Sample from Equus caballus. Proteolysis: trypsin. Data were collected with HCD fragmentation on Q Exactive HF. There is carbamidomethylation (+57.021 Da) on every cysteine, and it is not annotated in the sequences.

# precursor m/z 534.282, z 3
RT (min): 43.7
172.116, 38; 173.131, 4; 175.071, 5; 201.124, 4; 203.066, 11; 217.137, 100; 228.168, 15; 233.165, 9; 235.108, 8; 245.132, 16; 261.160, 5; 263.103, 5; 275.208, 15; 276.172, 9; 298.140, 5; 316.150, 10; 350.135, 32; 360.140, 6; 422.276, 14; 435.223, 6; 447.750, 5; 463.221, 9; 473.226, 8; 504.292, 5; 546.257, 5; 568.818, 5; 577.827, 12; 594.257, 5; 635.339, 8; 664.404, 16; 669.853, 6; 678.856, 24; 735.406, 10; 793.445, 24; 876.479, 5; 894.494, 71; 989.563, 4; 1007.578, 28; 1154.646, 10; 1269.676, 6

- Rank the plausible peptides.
  MLSDFLTEELFKK - secure, 99%

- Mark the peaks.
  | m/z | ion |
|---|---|
| 275.208 | y2 |
| 422.276 | y3 |
| 664.404 | y5 |
| 793.445 | y6 |
| 894.494 | y7 |
| 447.750 | y7++ |
| 1007.578 | y8 |
| 504.292 | y8++ |
| 1154.646 | y9 |
| 577.827 | y9++ |
| 1269.676 | y10 |
| 635.339 | y10++ |
| 678.856 | y11++ |
| 245.132 | b2 |
| 594.257 | b5 |
| 876.479 | y7-H2O |
| 989.563 | y8-H2O |
| 568.818 | y9-H2O++ |
| 669.853 | y11-H2O++ |
| 217.137 | a2 |
| 175.071 | internal SD-CO |
| 201.124 | internal LS |
| 203.066 | internal SD |
| 233.165 | internal FL-CO |
| 235.108 | internal DF-CO |
| 261.160 | internal FL |
| 263.103 | internal DF |
| 276.172 | internal FK |
| 298.140 | internal LSD-H2O |
| 316.150 | internal LSD |
| 350.135 | internal SDF |
| 360.140 | internal TEE |
| 463.221 | internal LSDF |
| 473.226 | internal LTEE |